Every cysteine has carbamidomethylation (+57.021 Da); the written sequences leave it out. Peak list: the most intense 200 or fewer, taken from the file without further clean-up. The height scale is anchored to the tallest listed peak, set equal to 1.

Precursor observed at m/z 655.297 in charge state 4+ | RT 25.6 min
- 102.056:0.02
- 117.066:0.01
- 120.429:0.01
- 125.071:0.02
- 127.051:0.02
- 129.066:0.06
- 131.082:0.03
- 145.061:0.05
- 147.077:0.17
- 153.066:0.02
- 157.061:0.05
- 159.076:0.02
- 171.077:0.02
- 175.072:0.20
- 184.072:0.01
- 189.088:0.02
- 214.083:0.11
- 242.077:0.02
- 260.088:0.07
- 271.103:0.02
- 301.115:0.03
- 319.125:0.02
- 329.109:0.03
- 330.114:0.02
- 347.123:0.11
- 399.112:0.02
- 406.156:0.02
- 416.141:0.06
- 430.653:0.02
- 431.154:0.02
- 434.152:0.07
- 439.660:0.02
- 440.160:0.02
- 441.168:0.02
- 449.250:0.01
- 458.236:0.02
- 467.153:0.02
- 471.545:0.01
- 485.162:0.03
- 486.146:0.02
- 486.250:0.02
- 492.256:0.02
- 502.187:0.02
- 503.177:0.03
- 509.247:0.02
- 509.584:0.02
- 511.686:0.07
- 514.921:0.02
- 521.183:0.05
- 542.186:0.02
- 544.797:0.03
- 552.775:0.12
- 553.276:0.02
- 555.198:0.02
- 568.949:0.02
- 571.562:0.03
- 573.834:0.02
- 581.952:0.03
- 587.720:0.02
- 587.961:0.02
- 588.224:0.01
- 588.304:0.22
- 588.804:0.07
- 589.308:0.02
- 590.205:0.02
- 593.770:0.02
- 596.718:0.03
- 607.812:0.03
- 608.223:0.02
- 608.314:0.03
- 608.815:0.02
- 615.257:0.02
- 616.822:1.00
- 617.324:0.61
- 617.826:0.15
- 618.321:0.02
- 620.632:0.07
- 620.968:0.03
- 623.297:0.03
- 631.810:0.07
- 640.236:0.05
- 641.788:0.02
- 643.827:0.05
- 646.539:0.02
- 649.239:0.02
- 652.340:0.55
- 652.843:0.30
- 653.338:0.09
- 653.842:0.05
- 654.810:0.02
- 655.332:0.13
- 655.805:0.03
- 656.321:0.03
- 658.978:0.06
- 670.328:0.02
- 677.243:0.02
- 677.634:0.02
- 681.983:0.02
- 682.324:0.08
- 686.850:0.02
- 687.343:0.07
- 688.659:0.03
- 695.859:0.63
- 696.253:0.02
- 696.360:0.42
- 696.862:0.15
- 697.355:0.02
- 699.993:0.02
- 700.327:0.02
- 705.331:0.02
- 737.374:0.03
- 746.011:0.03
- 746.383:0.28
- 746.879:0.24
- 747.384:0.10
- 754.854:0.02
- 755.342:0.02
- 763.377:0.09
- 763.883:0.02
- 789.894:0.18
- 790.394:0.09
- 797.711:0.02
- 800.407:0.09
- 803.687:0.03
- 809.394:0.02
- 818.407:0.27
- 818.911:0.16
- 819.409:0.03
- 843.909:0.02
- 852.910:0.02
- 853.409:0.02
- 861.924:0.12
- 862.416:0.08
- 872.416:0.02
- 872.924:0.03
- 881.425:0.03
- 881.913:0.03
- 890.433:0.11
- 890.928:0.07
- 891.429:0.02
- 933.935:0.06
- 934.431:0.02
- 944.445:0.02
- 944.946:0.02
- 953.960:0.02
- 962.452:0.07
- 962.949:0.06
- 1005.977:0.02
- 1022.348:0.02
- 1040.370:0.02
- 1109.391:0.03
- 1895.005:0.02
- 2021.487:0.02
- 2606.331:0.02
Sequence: SSGN[Deamidated]SSSSGSGSGSTSAGSSSPGARRETK (confidence 99%)
Theoretical neutral mass: 2617.1448 Da | Backbone bonds with an ion: 17 of 28 | Protein: Aspartyl/asparaginyl beta-hydroxylase (ASPH, Q12797) | Position in protein: 9-37 | Neutral mass: 2617.159 Da | Stretches of unproven order: G3-N4, S20-K29
Labelled peaks: 102.056 -> imm E, 117.066 -> int SG-CO, 127.051 -> int SG-H2O, 129.066 -> int AG, 131.082 -> int SA-CO, 145.061 -> int SG, 147.077 -> a2, 157.061 -> b2-H2O, 159.076 -> int SA, 171.077 -> int ST-H2O, 175.072 -> b2, 189.088 -> int ST, 214.083 -> b3-H2O, 242.077 -> int SGN[Deamidated]-H2O, 260.088 -> int SGN[Deamidated], 319.125 -> a4, 329.109 -> b4-H2O, 347.123 -> b4, 406.156 -> a5, 416.141 -> b5-H2O, 434.152 -> b5, 449.250 -> y8-NH3++, 503.177 -> b6-H2O, 521.183 -> b6, 544.797 -> y10++, 588.304 -> y11++, 588.804 -> y11++ isotope, 589.308 -> y11++ 2nd isotope, 590.205 -> b7-H2O, 607.812 -> y12-H2O++, 608.223 -> b7, 608.314 -> y12-NH3++, 608.815 -> y12-NH3++ isotope, 616.822 -> y12++, 617.324 -> y12++ isotope, 617.826 -> y12++ 2nd isotope, 643.827 -> y13-NH3++, 652.340 -> y13++, 652.843 -> y13++ isotope, 677.243 -> b8-H2O, 686.850 -> y14-H2O++, 687.343 -> y14-NH3++, 695.859 -> y14++, 696.360 -> y14++ isotope, 696.862 -> y14++ 2nd isotope, 699.993 -> y23+++, 700.327 -> y23+++ isotope, 737.374 -> y15-H2O++, 746.383 -> y15++, 746.879 -> y15++ isotope, 747.384 -> y15++ 2nd isotope, 789.894 -> y16++, 790.394 -> y16++ isotope, 809.394 -> y17-H2O++, 818.407 -> y17++, 818.911 -> y17++ isotope, 819.409 -> y17++ 2nd isotope, 852.910 -> y18-H2O++, 853.409 -> y18-H2O++ isotope, 861.924 -> y18++, 881.425 -> y19-H2O++, 881.913 -> y19-NH3++, 890.433 -> y19++, 890.928 -> y19++ isotope, 891.429 -> y19++ 2nd isotope, 933.935 -> y20++, 934.431 -> y20++ isotope, 953.960 -> y21-NH3++, 962.452 -> y21++, 962.949 -> y21++ isotope, 1005.977 -> y22++, 1022.348 -> b13-H2O, 1040.370 -> b13, 1109.391 -> b14-H2O

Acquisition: Species: Homo sapiens. Recorded for this sample: material: colorectal tissue, microdissected cells (FFPE); clinical group: cancer. Enzyme used for proteolysis: trypsin. Precursors were fragmented using HCD.